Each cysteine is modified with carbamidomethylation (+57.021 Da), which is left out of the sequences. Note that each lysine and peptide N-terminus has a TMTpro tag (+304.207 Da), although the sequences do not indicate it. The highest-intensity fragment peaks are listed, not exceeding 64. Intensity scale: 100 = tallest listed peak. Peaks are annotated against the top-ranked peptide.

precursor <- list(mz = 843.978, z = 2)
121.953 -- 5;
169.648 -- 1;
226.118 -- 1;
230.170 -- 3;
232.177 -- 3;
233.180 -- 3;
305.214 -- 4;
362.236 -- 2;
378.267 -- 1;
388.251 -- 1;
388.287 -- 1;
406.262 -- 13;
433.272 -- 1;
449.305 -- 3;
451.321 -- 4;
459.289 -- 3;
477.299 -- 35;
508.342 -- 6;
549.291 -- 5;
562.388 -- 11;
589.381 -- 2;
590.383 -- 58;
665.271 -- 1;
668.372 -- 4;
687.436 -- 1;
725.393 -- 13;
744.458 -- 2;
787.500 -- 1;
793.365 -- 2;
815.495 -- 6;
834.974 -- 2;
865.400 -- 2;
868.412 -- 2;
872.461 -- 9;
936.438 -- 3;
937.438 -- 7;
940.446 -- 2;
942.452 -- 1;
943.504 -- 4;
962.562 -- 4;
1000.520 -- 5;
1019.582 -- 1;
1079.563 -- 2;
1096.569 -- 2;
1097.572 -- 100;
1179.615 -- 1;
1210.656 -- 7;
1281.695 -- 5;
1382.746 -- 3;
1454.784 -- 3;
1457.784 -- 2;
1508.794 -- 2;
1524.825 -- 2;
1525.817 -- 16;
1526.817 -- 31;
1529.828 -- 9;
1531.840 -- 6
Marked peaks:
- y1 +K, 451.321
- y2 +G, 508.342
- y3 +C, 668.372
- y4 +G, 725.393
- y5 +F, 872.461
- y6 +A, 943.504
- y7 +G, 1000.520
- y8 +P, 1097.572
- y8²⁺, 549.291
- y9 +I, 1210.656
- y10 +A, 1281.695
- b1 +T, 406.262
- b2 +A, 477.299
- b3 +I, 590.383
- b4 +P, 687.436
- b5 +G, 744.458
- b6 +A, 815.495
- b7 +F, 962.562
- b8 +G, 1019.582
- b9 +C, 1179.615
- b2-H2O, 459.289
- a1, 378.267
- a2, 449.305
- a3, 562.388
- a6, 787.500
- precursor-H2O²⁺, 834.974
- internal PGA, 226.118
- tag ion, 305.214
Match: TAIPGAFGCGK
ID confidence: 99%
Could also be: none
Elemental formula: C63[13C]14H125N15[15N]4O20S
Explained intensity: 72%
Bonds covered: 10 of 10
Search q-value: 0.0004
Source protein: V-type proton ATPase catalytic subunit A (Atp6v1a, P50516)
Protein positions: 246-256
Protein's organism: Mus musculus
Precursor neutral mass: 1685.941 Da
Peptide ends: one end was not made by the enzyme
Order not shown by the fragments: none

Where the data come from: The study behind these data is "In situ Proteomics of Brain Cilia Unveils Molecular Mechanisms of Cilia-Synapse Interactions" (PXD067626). Origin (species): Mus musculus. Sample conditions: extract: streptavidin-enriched biotinylated proteins; fraction: fraction 10. Digested with trypsin. Fragment ions were generated by HCD.